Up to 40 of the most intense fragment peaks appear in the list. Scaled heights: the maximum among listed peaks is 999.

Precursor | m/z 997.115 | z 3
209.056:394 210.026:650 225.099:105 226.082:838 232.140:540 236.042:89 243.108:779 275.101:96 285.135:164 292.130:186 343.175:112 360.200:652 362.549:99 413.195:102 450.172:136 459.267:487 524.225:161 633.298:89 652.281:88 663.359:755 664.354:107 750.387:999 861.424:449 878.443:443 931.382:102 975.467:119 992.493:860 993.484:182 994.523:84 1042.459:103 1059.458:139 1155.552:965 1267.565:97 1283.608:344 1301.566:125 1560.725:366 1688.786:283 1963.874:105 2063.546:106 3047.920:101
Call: NQGGQFEQHFQQGGYQYNQSGFVQGR
How sure: 99%
Calculated mass: 2988.3288 Da | Bonds covered: 13 of 25 | Observed mass: 2988.323 Da | Peptide ends: one end was not made by the enzyme | Stretches of unproven order: N1-Q2, G3-H9, F10-Q11, G13-Y15, G21-F22, G25-R26
Peak assignments:
209.056 394 ?
210.026 650 ?
225.099 105 b2-H2O
226.082 838 b2-NH3
232.140 540 y2
236.042 89 ?
243.108 779 b2
275.101 96 ?
285.135 164 int(HF)
292.130 186 int(YQ)
343.175 112 y3-NH3
360.200 652 y3
362.549 99 ?
413.195 102 int(QHF)
450.172 136 ?
459.267 487 y4
524.225 161 ?
633.298 89 y11-H2O++
652.281 88 ?
663.359 755 y6
664.354 107 ?
750.387 999 y7
861.424 449 y8-NH3
878.443 443 y8
931.382 102 ?
975.467 119 y9-NH3
992.493 860 y9
993.484 182 ?
994.523 84 ?
1042.459 103 y18-NH3++
1059.458 139 ?
1155.552 965 y10
1267.565 97 ?
1283.608 344 y11
1301.566 125 b11
1560.725 366 y14
1688.786 283 y15
1963.874 105 y17
2063.546 106 ?
3047.920 101 ?

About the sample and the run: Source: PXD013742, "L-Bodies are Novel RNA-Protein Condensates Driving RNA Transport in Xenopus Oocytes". Taxon: Xenopus laevis. Recorded for this sample: material: oocyte lysate, cross-linked, size-exclusion void-volume fractions; time: stage II oocyte; treatment: control IgG immunoprecipitation. Digested with trypsin. MS used: Q Exactive.